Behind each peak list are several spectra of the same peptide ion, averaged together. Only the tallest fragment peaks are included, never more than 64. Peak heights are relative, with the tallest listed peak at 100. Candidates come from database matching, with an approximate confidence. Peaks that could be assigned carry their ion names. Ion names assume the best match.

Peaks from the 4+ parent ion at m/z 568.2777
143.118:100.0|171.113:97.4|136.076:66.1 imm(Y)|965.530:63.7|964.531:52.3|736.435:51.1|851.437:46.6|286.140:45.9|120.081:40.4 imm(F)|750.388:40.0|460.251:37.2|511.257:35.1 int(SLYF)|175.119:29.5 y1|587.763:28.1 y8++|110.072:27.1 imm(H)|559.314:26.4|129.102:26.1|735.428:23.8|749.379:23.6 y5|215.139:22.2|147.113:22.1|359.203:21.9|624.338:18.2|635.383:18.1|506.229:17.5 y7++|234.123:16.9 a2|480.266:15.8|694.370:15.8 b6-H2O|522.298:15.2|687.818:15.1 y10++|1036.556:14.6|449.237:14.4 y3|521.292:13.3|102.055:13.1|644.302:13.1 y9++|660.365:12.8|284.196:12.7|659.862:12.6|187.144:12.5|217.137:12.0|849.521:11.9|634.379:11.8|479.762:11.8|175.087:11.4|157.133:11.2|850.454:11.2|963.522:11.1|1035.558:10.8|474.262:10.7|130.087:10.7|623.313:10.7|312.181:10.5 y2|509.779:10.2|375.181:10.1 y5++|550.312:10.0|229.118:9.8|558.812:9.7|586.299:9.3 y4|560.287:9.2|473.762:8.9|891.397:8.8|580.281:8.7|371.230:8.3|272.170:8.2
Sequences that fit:
* NFIHISSPSLYFDYHHHR | 99%
PTMs: none
Formula: C106H144N30O27
Monoisotopic mass: 2269.0817 Da
Bonds covered: 9 of 17
Source protein: Uncharacterized protein YbjS (ybjS, P75821)
Location: 108-125
Stretches of unproven order: N1-P8, F12-D13

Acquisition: Taxon: Escherichia coli. Precursors were fragmented using HCD.